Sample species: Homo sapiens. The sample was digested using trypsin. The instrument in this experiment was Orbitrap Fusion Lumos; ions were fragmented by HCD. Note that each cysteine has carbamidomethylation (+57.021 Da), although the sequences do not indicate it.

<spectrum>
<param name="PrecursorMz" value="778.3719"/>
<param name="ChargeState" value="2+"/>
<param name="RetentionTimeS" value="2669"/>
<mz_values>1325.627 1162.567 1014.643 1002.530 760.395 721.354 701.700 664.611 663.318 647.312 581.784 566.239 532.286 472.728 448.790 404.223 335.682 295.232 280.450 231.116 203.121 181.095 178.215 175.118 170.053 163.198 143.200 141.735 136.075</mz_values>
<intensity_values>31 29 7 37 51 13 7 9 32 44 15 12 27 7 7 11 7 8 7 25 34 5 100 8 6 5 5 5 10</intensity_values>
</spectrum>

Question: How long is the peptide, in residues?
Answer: 11 residues.

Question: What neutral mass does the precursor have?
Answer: 1554.729 Da; that is (m/z − 1.00728) times 2.

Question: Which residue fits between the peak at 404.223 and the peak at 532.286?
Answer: Gap: 128.063 | Match: glutamine (Q) | Residue mass: 128.059

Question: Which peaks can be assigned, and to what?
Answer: 175.12 y(1) +R, 404.22 y(3) +TQ, 532.29 y(4) +Q, 647.31 y(5) +D, 760.40 y(6) +I, 1002.53 y(7) +K[GG], 1162.57 y(8) +C, 581.78 y(8)++, 1325.63 y(9) +Y, 663.32 y(9)++, 231.12 b(2) +MV, 203.12 a(2), 566.24 int YCK[GG], 136.08 immonium Y

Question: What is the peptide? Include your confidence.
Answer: MVYCK[GG]IDQTQR - confident